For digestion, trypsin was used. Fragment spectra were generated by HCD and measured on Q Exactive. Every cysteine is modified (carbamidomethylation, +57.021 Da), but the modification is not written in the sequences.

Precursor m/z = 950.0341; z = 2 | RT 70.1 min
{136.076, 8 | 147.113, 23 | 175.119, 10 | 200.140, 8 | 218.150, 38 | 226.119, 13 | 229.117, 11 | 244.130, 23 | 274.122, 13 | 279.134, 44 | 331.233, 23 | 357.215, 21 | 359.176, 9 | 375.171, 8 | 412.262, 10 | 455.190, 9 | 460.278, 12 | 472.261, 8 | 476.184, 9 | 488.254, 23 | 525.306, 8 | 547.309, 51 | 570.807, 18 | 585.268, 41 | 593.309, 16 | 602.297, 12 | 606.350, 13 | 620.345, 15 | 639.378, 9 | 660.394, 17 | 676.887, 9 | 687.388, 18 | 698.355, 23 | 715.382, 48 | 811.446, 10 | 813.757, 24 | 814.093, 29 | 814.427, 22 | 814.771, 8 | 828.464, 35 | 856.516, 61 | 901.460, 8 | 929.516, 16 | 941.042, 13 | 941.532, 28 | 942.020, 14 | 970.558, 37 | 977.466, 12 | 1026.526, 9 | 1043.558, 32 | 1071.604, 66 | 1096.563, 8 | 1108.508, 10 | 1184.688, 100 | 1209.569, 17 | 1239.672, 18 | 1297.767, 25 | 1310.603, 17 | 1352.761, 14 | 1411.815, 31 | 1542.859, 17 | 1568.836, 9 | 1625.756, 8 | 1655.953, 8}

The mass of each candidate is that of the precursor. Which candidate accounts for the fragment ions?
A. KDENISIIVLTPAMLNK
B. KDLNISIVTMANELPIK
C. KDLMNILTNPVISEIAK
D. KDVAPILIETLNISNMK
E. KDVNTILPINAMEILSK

Choose C, KDLMNILTNPVISEIAK.

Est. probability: 0.99
Fragment matches:
147.113: y1+
200.140: y2-H2O+
218.150: y2+
226.119: b2-H2O+
229.117: int(DL)
244.130: b2+
331.233: y3+
357.215: b3+
359.176: int(LMN)
460.278: y4+
472.261: int(LMNI)
488.254: b4+
547.309: y5+
570.807: b10++
585.268: b5-NH3+
602.297: b5+
620.345: b11++
660.394: y6+
676.887: b12++
687.388: a6+
698.355: b6-NH3+
715.382: b6+
811.446: b7-NH3+
828.464: b7+
856.516: y8+
929.516: b8+
941.532: precursor-NH3++
970.558: y9+
1026.526: b9-NH3+
1043.558: b9+
1071.604: y10+
1184.688: y11+
1239.672: b11+
1297.767: y12+
1352.761: b12+
1411.815: y13+
1542.859: y14+
1568.836: b14+
1655.953: y15+
Further peaks fit a co-eluting peptide: LCSDLTTMTDALCELR [z=2] - y1+ 175.119, b2+ 274.122, b4+ 476.184, y9+ 1108.508, y10+ 1209.569, y11+ 1310.603, y14+ 1625.756